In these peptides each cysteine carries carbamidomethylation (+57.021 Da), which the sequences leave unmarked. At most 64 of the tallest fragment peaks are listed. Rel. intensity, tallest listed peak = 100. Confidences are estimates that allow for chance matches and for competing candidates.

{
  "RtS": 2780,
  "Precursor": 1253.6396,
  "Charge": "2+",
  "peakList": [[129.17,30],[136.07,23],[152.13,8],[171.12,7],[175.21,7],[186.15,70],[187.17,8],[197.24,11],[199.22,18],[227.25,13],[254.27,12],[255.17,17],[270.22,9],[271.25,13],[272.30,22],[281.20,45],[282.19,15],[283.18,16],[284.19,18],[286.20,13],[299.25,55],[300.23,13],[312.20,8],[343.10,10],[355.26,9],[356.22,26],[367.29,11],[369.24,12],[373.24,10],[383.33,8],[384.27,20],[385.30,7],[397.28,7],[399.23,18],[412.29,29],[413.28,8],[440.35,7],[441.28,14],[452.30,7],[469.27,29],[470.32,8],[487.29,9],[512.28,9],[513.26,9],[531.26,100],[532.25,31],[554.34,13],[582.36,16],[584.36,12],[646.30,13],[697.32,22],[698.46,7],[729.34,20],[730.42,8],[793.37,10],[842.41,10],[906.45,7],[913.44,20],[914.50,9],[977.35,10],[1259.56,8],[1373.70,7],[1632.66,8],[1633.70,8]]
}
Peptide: GKIIGIDLGTTNSCVAIM(+15.99)DGTTPR (confidence 99%)
Chemical formula: C104H180N30O37S2
Theoretical neutral mass: 2505.2567 Da
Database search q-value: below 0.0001
From protein: Chaperone protein DnaK (dnaK, P0A6Z0)
Residues: 2-25
Species: Escherichia coli
Observed mass: 2505.265 Da
Residues the ladder does not order: G1-K2, L8-V15, G20-T21
Explained peaks:
531.26 → y5
186.15 → b2
299.25 → b3
281.20 → b3-H2O
532.25 → y5 13C
412.29 → b4
469.27 → b5
356.22 → y3-NH3
272.30 → y2
697.32 → b7
384.27 → a4
255.17 → y2-NH3
582.36 → b6
441.28 → a5
271.25 → a3
646.30 → y6
554.34 → a6
977.35 → y9
793.37 → y7
373.24 → y3
355.26 → y3-H2O
413.28 → b4 13C
470.32 → b5 13C
452.30 → b5-NH3
906.45 → y8
175.21 → y1
698.46 → b7 13C

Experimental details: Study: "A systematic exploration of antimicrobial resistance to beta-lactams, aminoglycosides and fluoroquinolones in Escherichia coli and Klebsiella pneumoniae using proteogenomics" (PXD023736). Taxon: Escherichia coli. Overnight Mueller-Hinton II broth cultures pelleted; lysis in deoxycholate buffer with heat and sonication, reduction, alkylation, acetone precipitation, trypsin digestion; nano-LC C18 90-min gradient, Orbitrap Fusion Lumos DDA, HCD with ion trap MS/MS. Recorded for this sample: material: cell pellet; medium: Mueller-Hinton II broth; time: overnight culture. Protease for the digest: trypsin. Instrument = Orbitrap Fusion Lumos; fragmentation = HCD. Fragment m/z values are accurate only to about 0.5.